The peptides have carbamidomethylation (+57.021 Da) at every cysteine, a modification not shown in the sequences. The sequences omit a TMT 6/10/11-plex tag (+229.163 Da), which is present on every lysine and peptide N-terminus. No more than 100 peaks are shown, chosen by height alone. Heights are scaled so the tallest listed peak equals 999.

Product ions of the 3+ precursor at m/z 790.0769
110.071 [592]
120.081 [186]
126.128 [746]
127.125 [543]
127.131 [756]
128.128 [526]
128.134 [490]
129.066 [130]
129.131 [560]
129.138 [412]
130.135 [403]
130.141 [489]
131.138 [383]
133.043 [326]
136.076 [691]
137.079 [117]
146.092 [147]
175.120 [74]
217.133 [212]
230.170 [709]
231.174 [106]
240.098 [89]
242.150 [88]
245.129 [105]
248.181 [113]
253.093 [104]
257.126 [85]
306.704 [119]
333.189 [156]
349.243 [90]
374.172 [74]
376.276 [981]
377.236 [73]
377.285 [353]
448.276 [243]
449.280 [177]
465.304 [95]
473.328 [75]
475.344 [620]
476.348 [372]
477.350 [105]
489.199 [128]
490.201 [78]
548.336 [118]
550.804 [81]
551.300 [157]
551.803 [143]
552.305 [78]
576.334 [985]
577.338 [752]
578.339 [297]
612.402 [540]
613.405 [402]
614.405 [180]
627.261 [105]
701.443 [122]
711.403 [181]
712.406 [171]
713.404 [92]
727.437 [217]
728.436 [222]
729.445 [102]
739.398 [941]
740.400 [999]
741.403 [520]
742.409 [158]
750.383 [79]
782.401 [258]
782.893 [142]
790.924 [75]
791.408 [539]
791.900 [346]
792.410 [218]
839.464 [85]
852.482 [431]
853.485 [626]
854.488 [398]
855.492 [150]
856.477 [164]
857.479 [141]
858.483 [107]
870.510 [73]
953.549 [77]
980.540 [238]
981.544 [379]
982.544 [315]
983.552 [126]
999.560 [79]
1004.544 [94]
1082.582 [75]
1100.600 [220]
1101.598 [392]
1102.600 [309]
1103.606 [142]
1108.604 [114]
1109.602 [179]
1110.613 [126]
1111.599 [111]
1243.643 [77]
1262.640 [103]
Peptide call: FAQYLQQCPFEDHVK
Reliability: high, 99%
Chemical formula: C103[13C]8H164N24[15N]2O29S
Matched intensity: 64%
Backbone bonds with an ion: 13 of 14
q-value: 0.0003
Specificity: one end was not made by the enzyme
Stretches of unproven order: P9-F10
Fragment assignments:
- 110.071: immonium H
- 120.081: immonium F
- 126.128: reporter ion
- 127.125: reporter ion
- 127.131: reporter ion
- 128.128: reporter ion
- 128.134: reporter ion
- 129.131: reporter ion
- 129.138: reporter ion
- 130.135: reporter ion
- 130.141: reporter ion
- 131.138: reporter ion
- 133.043: immonium C(cam)
- 136.076: immonium Y
- 137.079: immonium Y 13C
- 217.133: internal PF-CO
- 230.170: tag ion
- 231.174: tag ion 13C
- 242.150: internal LQ
- 245.129: internal PF
- 253.093: internal DH
- 257.126: internal QQ
- 306.704: y3 2+
- 349.243: a1
- 374.172: internal PFE
- 376.276: y1
- 377.236: b1
- 448.276: b2
- 475.344: y2
- 476.348: y2 13C
- 477.350: y2 13C2
- 489.199: internal PFED
- 490.201: internal PFED 13C
- 548.336: a3
- 550.804: y7 2+
- 576.334: b3
- 577.338: b3 13C
- 578.339: b3 13C2
- 612.402: y3
- 613.405: y3 13C
- 614.405: y3 13C2
- 711.403: a4
- 727.437: y4
- 739.398: b4
- 852.482: b5
- 856.477: y5
- 857.479: y5 13C
- 858.483: y5 13C2
- 980.540: b6
- 1082.582: y7-H2O
- 1100.600: y7
- 1108.604: b7

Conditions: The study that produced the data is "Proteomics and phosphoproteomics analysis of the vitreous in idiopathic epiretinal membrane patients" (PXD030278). The sample derives from Homo sapiens. Sample conditions: material: vitreous humor. Digest: trypsin. The fragmentation method was HCD, and the measurements were made on Orbitrap Exploris 480.